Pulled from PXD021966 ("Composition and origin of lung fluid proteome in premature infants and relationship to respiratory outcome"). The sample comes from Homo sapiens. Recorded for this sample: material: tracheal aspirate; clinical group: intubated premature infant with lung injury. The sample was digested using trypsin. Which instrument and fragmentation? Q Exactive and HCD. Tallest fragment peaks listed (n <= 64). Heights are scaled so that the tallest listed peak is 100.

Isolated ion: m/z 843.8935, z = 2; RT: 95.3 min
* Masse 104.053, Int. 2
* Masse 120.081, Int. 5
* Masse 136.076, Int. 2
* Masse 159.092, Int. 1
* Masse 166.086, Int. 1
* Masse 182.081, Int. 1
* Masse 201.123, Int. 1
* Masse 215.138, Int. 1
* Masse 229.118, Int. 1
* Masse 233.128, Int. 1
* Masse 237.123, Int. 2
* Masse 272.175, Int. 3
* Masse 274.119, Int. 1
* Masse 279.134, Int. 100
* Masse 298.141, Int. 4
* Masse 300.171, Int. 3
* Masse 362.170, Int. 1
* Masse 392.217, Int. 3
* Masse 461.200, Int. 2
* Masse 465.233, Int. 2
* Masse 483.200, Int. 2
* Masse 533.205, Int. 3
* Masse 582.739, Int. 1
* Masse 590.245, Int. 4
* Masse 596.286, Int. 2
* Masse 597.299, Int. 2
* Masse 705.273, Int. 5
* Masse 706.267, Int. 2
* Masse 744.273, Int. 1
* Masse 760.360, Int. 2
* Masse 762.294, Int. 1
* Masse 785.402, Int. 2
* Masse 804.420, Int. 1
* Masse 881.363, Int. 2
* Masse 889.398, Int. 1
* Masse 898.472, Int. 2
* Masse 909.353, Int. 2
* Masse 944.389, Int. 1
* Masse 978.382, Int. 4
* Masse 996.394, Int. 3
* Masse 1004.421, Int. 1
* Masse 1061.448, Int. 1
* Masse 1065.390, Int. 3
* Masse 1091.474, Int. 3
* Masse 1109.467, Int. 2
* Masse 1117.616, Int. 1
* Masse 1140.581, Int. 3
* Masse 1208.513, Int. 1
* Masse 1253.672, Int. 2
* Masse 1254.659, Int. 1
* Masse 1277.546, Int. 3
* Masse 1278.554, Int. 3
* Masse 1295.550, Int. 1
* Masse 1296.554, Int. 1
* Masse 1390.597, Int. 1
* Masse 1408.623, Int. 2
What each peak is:
* 182.08 = y1 +Y
* 279.13 = y2 +P
* 392.22 = y3 +L
* 300.17 = b2 +WL
* 597.30 = b5 +PAE
* 760.36 = b6 +Y
* 889.40 = b7 +E
* 1004.42 = b8 +D
* 1061.45 = b9 +G
* 1208.51 = b10 +F
* 1295.55 = b11 +S
* 1408.62 = b12 +L
* 1277.55 = b11-H2O
* 1390.60 = b12-H2O
* 272.18 = a2
* 201.12 = int(SL)
* 461.20 = int(PAEY)
* 590.25 = int(PAEYE)
* 120.08 = Imm-F
* 136.08 = Imm-Y
* 159.09 = Imm-W
* 1278.55 = b11-H2O isotope
* 1296.55 = b11 isotope
Peptide call: WLPAEYEDGFSLPY - 0.99
Mods: none | Calculated mass: 1685.7613 Da | Matched intensity: 69% | Taxon: Homo sapiens | Observed mass: 1685.772 Da | Termini: one end was not made by the enzyme | Order taken from the database: W1-L2, P3-E5